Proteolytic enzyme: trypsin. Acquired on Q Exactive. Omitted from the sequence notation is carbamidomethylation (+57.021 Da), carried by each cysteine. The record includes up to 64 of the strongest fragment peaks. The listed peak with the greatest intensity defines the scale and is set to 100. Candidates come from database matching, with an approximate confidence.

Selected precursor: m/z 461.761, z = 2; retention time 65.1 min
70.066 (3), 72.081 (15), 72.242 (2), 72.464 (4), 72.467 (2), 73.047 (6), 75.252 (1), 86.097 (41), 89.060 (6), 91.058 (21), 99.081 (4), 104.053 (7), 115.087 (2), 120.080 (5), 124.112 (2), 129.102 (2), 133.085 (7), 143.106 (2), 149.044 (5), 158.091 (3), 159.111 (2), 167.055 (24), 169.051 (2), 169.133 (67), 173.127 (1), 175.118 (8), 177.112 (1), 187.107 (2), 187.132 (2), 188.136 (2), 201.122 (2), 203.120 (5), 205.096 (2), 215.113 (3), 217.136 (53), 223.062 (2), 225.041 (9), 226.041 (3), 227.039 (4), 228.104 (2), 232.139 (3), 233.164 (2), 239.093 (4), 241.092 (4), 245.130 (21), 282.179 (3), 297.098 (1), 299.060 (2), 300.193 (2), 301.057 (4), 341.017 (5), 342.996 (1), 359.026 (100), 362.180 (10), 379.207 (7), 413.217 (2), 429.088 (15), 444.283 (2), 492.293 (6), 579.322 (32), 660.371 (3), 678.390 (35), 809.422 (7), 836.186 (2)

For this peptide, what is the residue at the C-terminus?
R = arginine.

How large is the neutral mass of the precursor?
The value is 921.507 Da, the product of (m/z − 1.00728) and 2.

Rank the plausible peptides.
LMVSIFGR
Match probability: 99%

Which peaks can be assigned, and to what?
y1	175.118
y2	232.139
y3	379.207
y4	492.293
y5	579.322
y6	678.390
y7	809.422
b2	245.130
y1-NH3	158.091
y2-NH3	215.113
y3-NH3	362.180
b4-H2O	413.217
a2	217.136
int(VS-CO)	159.111
int(SI-CO)	173.127
int(VS)	187.107
int(SI)	201.122
int(FG)	205.096
int(VSI-H2O)	282.179
int(VSI)	300.193
imm(V)	72.081
imm(L/I)	86.097
imm(M)	104.053
imm(F)	120.080

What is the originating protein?
Transcription termination/antitermination protein NusG (nusG, A0A0K2G9J3), residues 157 to 164.

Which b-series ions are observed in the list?
b2.

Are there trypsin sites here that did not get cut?
No.

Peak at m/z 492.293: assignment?
m/z 492.293 corresponds to y4, i.e. the last 4 residues (IFGR), charge 1+.